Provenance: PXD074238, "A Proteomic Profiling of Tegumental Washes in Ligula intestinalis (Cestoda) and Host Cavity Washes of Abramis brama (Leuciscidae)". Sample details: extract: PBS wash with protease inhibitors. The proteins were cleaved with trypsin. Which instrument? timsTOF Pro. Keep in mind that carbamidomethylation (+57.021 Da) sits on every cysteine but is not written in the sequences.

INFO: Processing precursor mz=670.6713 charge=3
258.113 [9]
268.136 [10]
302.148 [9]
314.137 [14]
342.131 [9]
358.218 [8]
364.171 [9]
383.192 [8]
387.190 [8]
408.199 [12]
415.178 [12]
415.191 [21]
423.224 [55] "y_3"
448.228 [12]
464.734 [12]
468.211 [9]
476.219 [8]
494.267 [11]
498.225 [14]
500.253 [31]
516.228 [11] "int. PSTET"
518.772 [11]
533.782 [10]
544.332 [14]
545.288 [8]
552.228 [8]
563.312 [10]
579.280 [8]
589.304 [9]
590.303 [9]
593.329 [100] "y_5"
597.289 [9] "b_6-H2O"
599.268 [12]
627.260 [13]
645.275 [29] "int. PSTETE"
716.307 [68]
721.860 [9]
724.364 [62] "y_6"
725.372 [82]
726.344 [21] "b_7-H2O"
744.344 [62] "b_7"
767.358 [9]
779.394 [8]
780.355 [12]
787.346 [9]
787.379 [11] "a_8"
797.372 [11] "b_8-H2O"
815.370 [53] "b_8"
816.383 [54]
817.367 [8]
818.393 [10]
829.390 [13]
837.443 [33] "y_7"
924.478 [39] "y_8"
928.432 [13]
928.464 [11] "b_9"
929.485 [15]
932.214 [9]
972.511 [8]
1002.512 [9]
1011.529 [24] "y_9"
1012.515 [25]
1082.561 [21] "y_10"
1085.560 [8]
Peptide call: VPSTETEALASSLMGLFEK
Estimated confidence: confident, 99%
PTMs: none; Elemental formula: C88H144N20O31S; Calculated monoisotopic mass: 2009.0027 Da; Share of listed intensity explained: 44%; Bonds covered: 9 of 18; Residues the ladder does not order: V1-E7, G15-L16, F17-K19